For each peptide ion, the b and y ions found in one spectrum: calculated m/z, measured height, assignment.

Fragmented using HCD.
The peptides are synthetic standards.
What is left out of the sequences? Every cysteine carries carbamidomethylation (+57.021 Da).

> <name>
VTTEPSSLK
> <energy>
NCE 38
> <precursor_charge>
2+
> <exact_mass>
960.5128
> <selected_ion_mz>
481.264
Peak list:
147.11	100 [y1+]
201.12	160 [b2+]
260.20	80 [y2+]
347.23	140 [y3+]
434.26	100 [y4+]
531.31	999 [y5+]
615.30	10 [b6+]
660.36	90 [y6+]
761.40	260 [y7+]
862.45	160 [y8+]